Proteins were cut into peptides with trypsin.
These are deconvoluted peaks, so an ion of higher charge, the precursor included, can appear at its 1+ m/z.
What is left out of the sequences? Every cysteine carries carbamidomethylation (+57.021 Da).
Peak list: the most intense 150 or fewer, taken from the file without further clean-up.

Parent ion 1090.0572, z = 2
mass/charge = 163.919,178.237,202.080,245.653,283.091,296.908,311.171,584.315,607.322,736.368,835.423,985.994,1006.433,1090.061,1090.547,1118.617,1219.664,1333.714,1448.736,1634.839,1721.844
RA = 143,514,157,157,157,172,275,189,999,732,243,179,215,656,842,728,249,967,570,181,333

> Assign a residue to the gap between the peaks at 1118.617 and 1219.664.
The spacing of 101.047 matches threonine (T), whose residue mass is 101.048.

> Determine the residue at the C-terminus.
Arginine, symbol R.

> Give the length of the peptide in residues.
Its length is 19 residues.

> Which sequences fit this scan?
KLSESWDNTGLLVEPYTAR - 0.99

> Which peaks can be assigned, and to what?
607.322  y5
1333.714  y12
736.368  y6
1118.617  y10
1090.061  precursor^2
1448.736  y13
1721.844  y15
1219.664  y11
835.423  y7
1634.839  y14

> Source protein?
NIF3-like protein 1 (LOC113504423, A0A7E5WP16, Trichoplusia ni), residues 134 to 152.